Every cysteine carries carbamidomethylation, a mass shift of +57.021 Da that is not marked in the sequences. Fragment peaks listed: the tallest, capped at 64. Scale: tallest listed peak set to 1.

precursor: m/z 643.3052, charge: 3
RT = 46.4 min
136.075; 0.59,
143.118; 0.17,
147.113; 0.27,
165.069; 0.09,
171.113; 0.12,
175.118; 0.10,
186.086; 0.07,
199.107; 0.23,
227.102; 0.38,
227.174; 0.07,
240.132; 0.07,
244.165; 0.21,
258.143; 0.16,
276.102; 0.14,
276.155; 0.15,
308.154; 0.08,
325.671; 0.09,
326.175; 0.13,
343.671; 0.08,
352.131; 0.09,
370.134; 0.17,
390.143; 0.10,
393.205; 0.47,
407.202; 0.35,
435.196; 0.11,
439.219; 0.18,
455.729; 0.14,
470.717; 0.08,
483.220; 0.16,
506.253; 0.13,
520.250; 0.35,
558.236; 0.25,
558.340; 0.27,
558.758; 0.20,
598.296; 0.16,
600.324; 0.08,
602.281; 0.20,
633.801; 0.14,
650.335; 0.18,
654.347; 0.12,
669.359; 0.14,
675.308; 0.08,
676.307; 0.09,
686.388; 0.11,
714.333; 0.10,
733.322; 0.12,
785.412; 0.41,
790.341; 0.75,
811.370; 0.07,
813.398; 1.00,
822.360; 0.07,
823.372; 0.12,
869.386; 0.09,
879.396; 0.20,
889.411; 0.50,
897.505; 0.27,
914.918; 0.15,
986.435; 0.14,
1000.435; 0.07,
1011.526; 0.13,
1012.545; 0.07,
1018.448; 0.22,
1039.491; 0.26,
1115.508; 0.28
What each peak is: 147.113 = y(1), 276.155 = y(2), 439.219 = y(3), 602.281 = y(4), 733.322 = y(5), 790.341 = y(6), 889.411 = y(7), 1018.448 = y(8), 1115.508 = y(9), 879.396 = y(14)(2+), 914.918 = y(15)(2+), 171.113 = b(2), 650.335 = b(6), 325.671 = b(6)(2+), 813.398 = b(7), 407.202 = b(7)(2+), 455.729 = b(8)(2+), 1039.491 = b(9), 520.250 = b(9)(2+), 598.296 = b(11)(2+), 258.143 = y(2)-H2O, 1000.435 = y(8)-H2O, 143.118 = a(2), 199.107 = int PE-CO, 227.102 = int PE, 352.131 = int GMY, 136.075 = imm Y
Interpretation: VAHREGYPEVGMYYEK - confident
Modified residues: none
Formula: C87H126N22O26S
Monoisotopic mass: 1926.8934 Da
Mass error: +0.2 ppm
Residues the ladder does not order: H3-G6

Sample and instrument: Digest: trypsin.